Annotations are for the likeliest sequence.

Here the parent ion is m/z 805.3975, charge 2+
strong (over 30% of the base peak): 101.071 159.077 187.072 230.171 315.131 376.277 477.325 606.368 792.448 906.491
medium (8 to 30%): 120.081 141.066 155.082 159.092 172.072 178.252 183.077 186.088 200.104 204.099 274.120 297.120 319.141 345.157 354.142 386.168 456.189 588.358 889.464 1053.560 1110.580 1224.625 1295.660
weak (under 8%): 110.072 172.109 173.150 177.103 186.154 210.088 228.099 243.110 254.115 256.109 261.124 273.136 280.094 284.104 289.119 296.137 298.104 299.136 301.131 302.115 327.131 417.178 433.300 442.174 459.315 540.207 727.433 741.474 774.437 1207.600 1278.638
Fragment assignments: 376.277: y1 +K[TMT6plex], 477.325: y2 +T, 606.368: y3 +E, 792.448: y4 +W, 906.491: y5 +N, 1053.560: y6 +F, 1110.580: y7 +G, 1224.625: y8 +N, 1295.660: y9 +A, 187.072: b2 +DA, 315.131: b3 +Q, 386.168: b4 +A, 459.315: y2-H2O, 588.358: y3-H2O, 774.437: y4-H2O, 889.464: y5-NH3, 1207.600: y8-NH3, 1278.638: y9-NH3, 297.120: b3-H2O, 298.104: b3-NH3, 540.207: b6-NH3, 159.077: a2, 172.072: internal NG, 172.109: internal AQ-CO, 186.088: internal AN, 200.104: internal AQ, 243.110: internal ANG, 273.136: internal NW-CO, 301.131: internal NW, 319.141: internal NGF, 417.178: internal WET, 101.071: imm Q, 120.081: imm F, 159.092: imm W, 230.171: cleaved tag
Rank 1: DAQANGFNWETK[TMT6plex]
Assignment confidence: 0.99
PTMs: a TMT 6/10/11-plex tag on K12
Formula: C68[13C]4H105N18[15N]O23
Calculated mass: 1608.7735 Da
Error: +4.3 ppm
Matched intensity: 79%
Bond coverage: 10 of 11
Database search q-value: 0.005
Source protein: Peptidoglycan-binding LysM (Dhaf_2242, B8FSR2)
Residues: 210-221
Protein's organism: Desulfitobacterium hafniense
Precursor neutral mass: 1608.780 Da
Residues whose order the peaks leave open: D1-A2

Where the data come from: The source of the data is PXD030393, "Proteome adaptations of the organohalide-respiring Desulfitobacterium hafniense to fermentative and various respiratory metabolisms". The sample under study is from Desulfitobacterium hafniense DCB-2. Recorded for this sample: strain: DCB-2; material: cells; extract: OFF-Gel peptide fraction; fraction: 01. Enzyme: trypsin. Instrument and fragmentation method: Orbitrap Fusion Lumos, HCD.